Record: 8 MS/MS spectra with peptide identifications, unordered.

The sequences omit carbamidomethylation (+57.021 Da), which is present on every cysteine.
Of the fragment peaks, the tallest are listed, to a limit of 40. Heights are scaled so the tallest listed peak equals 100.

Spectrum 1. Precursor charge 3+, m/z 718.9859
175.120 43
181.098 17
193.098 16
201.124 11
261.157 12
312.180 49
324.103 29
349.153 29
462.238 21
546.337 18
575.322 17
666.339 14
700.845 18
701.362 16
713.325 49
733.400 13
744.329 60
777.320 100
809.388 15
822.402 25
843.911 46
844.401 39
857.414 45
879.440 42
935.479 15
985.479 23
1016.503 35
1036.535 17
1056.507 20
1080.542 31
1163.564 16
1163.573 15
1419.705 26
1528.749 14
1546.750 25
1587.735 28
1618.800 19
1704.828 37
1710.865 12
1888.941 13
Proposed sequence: GYQLLIACSEDQPDNEM(ox)R [good]
Backbone bonds with an ion: 5 of 17
Neutral mass: 2153.936 Da
Ions assigned: 777.320 = y(6), 713.325 = y(6)-CH4SO, 175.120 = y(1), 349.153 = b(3), 462.238 = b(4), 575.322 = b(5), 193.098 = a(2)

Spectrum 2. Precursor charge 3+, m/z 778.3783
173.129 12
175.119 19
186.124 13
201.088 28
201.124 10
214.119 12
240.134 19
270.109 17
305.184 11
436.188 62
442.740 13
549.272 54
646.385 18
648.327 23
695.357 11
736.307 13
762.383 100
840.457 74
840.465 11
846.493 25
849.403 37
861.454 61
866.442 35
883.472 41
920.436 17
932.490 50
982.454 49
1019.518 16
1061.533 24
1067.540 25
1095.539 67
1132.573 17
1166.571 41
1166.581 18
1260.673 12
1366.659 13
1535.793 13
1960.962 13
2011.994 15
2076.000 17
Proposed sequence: GTVDFYDM(ox)KGDLESILDLTGK [good]
Backbone bonds with an ion: 7 of 20
Protein match: Phenylalanine--tRNA ligase beta subunit (pheT, A0A7H8UHN9)
Neutral mass: 2332.113 Da
Ions assigned: 846.493 = y(8), 240.134 = b(3)-H2O, 646.385 = y(6), 2076.000 = y(18), 2011.994 = y(18)-CH4SO, 1535.793 = y(14), 1960.962 = y(17), 186.124 = y(2)-H2O, 1260.673 = y(12), 305.184 = y(3), 201.124 = y(4)-NH3^2+

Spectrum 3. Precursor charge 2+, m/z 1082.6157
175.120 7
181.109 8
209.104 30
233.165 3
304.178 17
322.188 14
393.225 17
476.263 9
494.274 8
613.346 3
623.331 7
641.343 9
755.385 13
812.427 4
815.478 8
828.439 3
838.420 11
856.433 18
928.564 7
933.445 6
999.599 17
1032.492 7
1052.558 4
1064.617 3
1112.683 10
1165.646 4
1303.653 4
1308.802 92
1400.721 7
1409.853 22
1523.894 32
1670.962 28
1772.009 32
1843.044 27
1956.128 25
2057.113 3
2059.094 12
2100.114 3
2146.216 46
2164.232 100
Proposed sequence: HALATFNTPVIAINTNVLVR [firm]
Backbone bonds with an ion: 12 of 19
Protein match: Uncharacterized protein (HWQ14_13480, A0A7H8UFJ9)
Neutral mass: 2163.217 Da
Ions assigned: 2164.232 = parent, 1308.802 = y(12), 1772.009 = y(16), 1523.894 = y(14), 209.104 = b(2), 1670.962 = y(15), 1843.044 = y(17), 1956.128 = y(18), 1409.853 = y(13), 856.433 = b(8), 999.599 = y(9), 393.225 = b(4), 304.178 = b(3)-H2O, 322.188 = b(3), 755.385 = b(7), 838.420 = b(8)-H2O, 1112.683 = y(10), 476.263 = b(5)-H2O, 641.343 = b(6), 494.274 = b(5), 815.478 = y(7), 181.109 = a(2), 623.331 = b(6)-H2O, 175.120 = y(1), 928.564 = y(8), 1165.646 = b(11), 1052.558 = b(10), 828.439 = a(8), 613.346 = a(6)

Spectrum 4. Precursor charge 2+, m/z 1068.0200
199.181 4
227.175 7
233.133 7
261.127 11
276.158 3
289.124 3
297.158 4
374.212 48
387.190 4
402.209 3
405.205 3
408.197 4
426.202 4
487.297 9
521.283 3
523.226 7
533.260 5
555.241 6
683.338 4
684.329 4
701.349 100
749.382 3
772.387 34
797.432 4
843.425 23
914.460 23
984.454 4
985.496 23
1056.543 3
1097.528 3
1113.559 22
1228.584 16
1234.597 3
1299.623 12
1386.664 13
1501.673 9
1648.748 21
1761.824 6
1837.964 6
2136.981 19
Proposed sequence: LIM(ox)IFDSADGAAAAAPAQEEK [firm]
Backbone bonds with an ion: 17 of 20
Neutral mass: 2134.025 Da
Ions assigned: 701.349 = y(6), 374.212 = b(3), 772.387 = y(7), 914.460 = y(9), 843.425 = y(8), 985.496 = y(10), 1113.559 = y(12), 1648.748 = y(17), 1228.584 = y(13), 1386.664 = y(15), 1299.623 = y(14), 261.127 = internal-IM(ox), 1501.673 = y(16), 487.297 = b(4), 523.226 = internal-M(ox)IFD, 233.133 = internal-IM(ox)-CO, 227.175 = b(2), 1761.824 = y(18), 555.241 = internal-PAQEE, 533.260 = y(4), 683.338 = y(6)-H2O, 684.329 = y(6)-NH3, 297.158 = internal-PAQ, 408.197 = internal-M(ox)IF, 387.190 = y(3)-H2O, 426.202 = internal-PAQE, 199.181 = a(2), 405.205 = y(3), 1056.543 = y(11), 521.283 = internal-IM(ox)IF, 749.382 = b(6), 276.158 = y(2)

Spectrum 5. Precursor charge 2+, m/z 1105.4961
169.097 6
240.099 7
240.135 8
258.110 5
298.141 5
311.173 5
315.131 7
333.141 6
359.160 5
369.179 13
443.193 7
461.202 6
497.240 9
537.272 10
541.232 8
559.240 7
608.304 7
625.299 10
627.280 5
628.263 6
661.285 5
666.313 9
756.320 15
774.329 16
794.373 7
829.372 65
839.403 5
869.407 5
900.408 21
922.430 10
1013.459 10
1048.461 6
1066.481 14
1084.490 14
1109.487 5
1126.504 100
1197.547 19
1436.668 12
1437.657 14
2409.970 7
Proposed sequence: EATEQSQPAAAPEAPAAEQQGE [good]
Backbone bonds with an ion: 9 of 21
Protein match: Polyribonucleotide nucleotidyltransferase (pnp, A0ABD0BLY5)
Neutral mass: 2208.978 Da
Ions assigned: 1126.504 = y(11), 829.372 = y(8), 900.408 = y(9), 1197.547 = y(12), 774.329 = b(7), 756.320 = b(7)-H2O, 1084.490 = b(11), 1066.481 = b(11)-H2O, 369.179 = internal-AAPE, 1436.668 = y(15), 1013.459 = b(10), 625.299 = internal-PAAEQQ, 537.272 = internal-PAAAPE, 497.240 = internal-PAAEQ, 240.135 = internal-PAA, 541.232 = b(5)-H2O, 315.131 = y(3)-H2O, 443.193 = y(4)-H2O, 559.240 = b(5), 240.099 = internal-EQ-H2O, 461.202 = y(4), 333.141 = y(3), 169.097 = internal-PA, 628.263 = b(6)-H2O, 311.173 = internal-PAAA, 1109.487 = y(11)-NH3, 298.141 = internal-APE, 359.160 = internal-TEQ, 661.285 = y(6), 258.110 = internal-EQ

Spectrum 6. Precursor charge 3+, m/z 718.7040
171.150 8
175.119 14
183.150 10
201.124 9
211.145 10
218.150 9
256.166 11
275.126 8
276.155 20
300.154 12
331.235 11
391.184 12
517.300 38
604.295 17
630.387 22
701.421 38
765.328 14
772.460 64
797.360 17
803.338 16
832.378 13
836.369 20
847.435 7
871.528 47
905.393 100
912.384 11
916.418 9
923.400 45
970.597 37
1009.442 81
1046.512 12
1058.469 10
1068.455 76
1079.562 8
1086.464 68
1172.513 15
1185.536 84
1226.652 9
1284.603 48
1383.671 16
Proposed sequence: AALISALQTLYPDCAIYDR [good]
Backbone bonds with an ion: 6 of 18
Protein match: Ribosomal RNA large subunit methyltransferase I (rlmI, A0A7H8UIJ7)
Neutral mass: 2153.090 Da
Ions assigned: 1009.442 = y(8), 797.360 = y(6), 1172.513 = y(9), 175.119 = y(1), 256.166 = b(3), 912.384 = y(7)

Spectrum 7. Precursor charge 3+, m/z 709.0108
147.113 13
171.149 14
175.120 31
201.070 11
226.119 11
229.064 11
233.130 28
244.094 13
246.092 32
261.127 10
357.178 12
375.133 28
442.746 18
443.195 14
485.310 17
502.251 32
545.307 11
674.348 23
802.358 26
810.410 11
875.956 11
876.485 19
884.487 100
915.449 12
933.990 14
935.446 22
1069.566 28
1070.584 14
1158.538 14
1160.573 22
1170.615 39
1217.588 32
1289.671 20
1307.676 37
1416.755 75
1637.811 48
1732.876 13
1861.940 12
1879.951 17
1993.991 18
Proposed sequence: MNELMAQHTGQPLEQIER [firm]
Backbone bonds with an ion: 11 of 17
Neutral mass: 2124.011 Da
Ions assigned: 884.487 = y(7), 1637.811 = y(14), 1170.615 = y(10), 1307.676 = y(11), 246.092 = b(2), 175.120 = y(1), 1069.566 = y(9), 375.133 = b(3), 674.348 = y(5), 1289.671 = y(11)-H2O, 442.746 = y(7)^2+, 1993.991 = y(17), 1879.951 = y(16), 244.094 = internal-NE, 1732.876 = y(15)-H2O, 357.178 = internal-NEL, 1861.940 = y(16)-H2O, 545.307 = y(4), 875.956 = y(15)^2+, 226.119 = internal-QP, 810.410 = y(14)-H2O^2+, 229.064 = b(2)-NH3

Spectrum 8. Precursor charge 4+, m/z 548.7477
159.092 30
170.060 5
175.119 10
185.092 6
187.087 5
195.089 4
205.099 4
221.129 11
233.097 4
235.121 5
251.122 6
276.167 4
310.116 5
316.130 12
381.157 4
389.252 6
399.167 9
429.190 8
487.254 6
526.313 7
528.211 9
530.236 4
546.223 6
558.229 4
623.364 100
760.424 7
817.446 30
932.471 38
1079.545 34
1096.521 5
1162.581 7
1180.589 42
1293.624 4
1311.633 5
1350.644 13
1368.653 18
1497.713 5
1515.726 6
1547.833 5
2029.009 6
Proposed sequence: ETWEMFGMTFDGHPHLTR [firm]
Backbone bonds with an ion: 14 of 17
Neutral mass: 2190.962 Da
Ions assigned: 623.364 = y(5), 1180.589 = y(10), 932.471 = y(8), 1079.545 = y(9), 817.446 = y(7), 159.092 = imm W, 1368.653 = y(12), 1350.644 = y(12)-H2O, 316.130 = internal-WE, 175.119 = y(1), 399.167 = b(3)-H2O, 528.211 = b(4)-H2O, 760.424 = y(6), 1162.581 = y(10)-H2O, 526.313 = y(4), 546.223 = b(4), 1515.726 = y(13), 389.252 = y(3), 1311.633 = y(11), 1497.713 = y(13)-H2O, 310.116 = internal-DGH, 235.121 = internal-HP, 276.167 = y(2), 195.089 = internal-GH, 205.099 = internal-FG, 233.097 = internal-MT, 1293.624 = y(11)-H2O

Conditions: In terms of species, the sample is from Enterobacter cloacae. Enzymatic digestion was performed using trypsin. Mass spectrometer: Q Exactive Plus. The software merged each recognised isotope cluster into one peak at charge 1.